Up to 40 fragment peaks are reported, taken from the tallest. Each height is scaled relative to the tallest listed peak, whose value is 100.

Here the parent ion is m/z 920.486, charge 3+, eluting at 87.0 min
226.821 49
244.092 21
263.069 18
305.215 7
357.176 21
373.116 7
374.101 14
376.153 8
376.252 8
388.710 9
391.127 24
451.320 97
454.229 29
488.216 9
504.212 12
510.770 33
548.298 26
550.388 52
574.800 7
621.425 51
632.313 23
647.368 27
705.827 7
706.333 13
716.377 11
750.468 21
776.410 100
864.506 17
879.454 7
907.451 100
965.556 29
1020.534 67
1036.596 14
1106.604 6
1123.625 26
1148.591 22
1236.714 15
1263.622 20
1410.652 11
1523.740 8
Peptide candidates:
* [TMTpro]-AGDVEMLQDM[Oxidation]ILSATNEAVK[TMTpro] (confidence 99%)
Chemical formula: C105[13C]14H201N25[15N]4O40S2
Matched intensity: 81%
Cleavages seen: 18 of 19
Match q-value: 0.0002
Protein's organism: Bdellovibrio bacteriovorus
Neutral mass: 2758.436 Da
Order not shown by the fragments: G2-D3
Fragment ions:
226.821 49 ?
244.092 21 int(QD)
263.069 18 int(DM[Oxidation])
305.215 7 cleaved tag
357.176 21 int(LQD)
373.116 7 ?
374.101 14 ?
376.153 8 int(DM[Oxidation]I)
376.252 8 b_1
388.710 9 ?
391.127 24 int(QDM[Oxidation])
451.320 97 y_1
454.229 29 ?
488.216 9 int(MLQD)
504.212 12 int(LQDM[Oxidation])
510.770 33 ?
548.298 26 b_3
550.388 52 y_2
574.800 7 ?
621.425 51 y_3
632.313 23 ?
647.368 27 b_4
705.827 7 ?
706.333 13 ?
716.377 11 ?
750.468 21 y_4
776.410 100 b_5
864.506 17 y_5
879.454 7 a_6
907.451 100 b_6
965.556 29 y_6
1020.534 67 b_7
1036.596 14 y_7
1106.604 6 y_8-NH3
1123.625 26 y_8
1148.591 22 b_8
1236.714 15 y_9
1263.622 20 b_9
1410.652 11 b_10
1523.740 8 b_11

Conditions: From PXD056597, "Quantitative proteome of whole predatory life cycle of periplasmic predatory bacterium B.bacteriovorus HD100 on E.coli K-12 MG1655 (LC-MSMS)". The biological material was derived from Bdellovibrio bacteriovorus HD100. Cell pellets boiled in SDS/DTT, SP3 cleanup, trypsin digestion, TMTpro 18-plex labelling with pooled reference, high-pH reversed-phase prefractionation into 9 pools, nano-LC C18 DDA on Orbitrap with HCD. Sample conditions: strain: HD100 and K-12 MG1655; material: cell pellet; genotype: wild type; medium: Ca/HEPES buffer. Proteins were cut into peptides with trypsin. MS used: Orbitrap Fusion Lumos.